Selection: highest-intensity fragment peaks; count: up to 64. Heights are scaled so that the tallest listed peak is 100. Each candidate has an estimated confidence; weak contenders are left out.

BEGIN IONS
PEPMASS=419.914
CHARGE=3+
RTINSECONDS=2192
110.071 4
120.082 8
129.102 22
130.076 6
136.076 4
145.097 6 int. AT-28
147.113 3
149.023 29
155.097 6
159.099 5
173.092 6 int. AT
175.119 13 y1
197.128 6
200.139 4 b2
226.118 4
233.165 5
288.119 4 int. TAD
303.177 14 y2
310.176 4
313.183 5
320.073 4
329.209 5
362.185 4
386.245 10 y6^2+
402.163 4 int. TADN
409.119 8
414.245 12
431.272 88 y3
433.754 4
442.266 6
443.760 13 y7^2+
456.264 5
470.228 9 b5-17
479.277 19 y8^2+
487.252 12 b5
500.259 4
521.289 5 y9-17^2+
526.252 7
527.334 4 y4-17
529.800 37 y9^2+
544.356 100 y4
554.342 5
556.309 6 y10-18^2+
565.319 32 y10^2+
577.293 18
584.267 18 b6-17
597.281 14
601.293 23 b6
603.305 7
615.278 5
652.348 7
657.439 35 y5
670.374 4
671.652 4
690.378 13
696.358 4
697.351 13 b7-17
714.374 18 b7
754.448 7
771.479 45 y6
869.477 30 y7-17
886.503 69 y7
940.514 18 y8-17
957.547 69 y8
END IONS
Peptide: KATADNLIKQR (confident, 99%)
PTMs: none
Molecular formula: C53H96N18O17
Bond coverage: 10 of 10
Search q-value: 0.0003
From protein: Enoyl-CoA delta isomerase 1, mitochondrial (Eci1, P42125)
Organism: Mus musculus
Neutral mass: 1256.720 Da

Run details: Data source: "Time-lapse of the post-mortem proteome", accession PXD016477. Species: Mus musculus. Recorded for this sample: strain: CBB6F1; material: mandible (dentary); genotype: wild type; treatment: post-mortem at 21 °C; time: 24 h post-mortem. Proteolysis was carried out with trypsin. The mass spectrometer was Q Exactive.